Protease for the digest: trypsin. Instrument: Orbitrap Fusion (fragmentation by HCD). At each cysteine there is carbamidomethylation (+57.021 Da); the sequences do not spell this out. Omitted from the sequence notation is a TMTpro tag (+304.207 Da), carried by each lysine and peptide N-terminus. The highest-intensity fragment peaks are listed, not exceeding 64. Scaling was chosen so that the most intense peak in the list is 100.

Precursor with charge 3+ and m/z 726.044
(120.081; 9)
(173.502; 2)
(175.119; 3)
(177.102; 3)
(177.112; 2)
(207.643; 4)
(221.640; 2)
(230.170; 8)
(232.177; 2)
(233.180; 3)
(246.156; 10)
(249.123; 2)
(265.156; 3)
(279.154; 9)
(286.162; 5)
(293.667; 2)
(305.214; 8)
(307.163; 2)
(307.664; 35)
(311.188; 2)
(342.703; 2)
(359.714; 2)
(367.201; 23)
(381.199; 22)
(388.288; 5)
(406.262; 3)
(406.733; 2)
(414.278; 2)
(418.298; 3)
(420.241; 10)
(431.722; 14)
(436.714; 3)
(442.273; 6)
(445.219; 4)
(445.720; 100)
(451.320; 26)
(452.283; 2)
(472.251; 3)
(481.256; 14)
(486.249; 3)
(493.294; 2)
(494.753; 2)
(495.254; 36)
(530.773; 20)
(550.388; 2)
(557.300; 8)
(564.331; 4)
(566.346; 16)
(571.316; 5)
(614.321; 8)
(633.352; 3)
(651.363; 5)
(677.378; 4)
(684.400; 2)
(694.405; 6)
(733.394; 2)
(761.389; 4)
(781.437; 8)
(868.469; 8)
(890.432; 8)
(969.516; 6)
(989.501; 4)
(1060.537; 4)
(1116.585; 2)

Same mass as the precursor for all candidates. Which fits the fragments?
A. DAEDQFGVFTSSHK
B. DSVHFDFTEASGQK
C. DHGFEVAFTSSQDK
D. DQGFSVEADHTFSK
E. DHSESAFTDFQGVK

It's C: DHGFEVAFTSSQDK. b and y ions matched: 2 for A, 2 for B, 20 for C, 2 for D and 5 for E.

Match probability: 0.99
Explained peaks: 451.320: y1 | 566.346: y2 | 694.405: y3 | 781.437: y4 | 868.469: y5 | 969.516: y6 | 1116.585: y7 | 420.241: b1 | 557.300: b2 | 279.154: b2^2+ | 614.321: b3 | 307.664: b3^2+ | 761.389: b4 | 381.199: b4^2+ | 890.432: b5 | 445.720: b5^2+ | 989.501: b6 | 495.254: b6^2+ | 1060.537: b7 | 530.773: b7^2+ | 677.378: y3-NH3 | 436.714: b5-H2O^2+ | 486.249: b6-H2O^2+ | 733.394: a4 | 249.123: internal-FT | 120.081: immonium F | 305.214: intact tag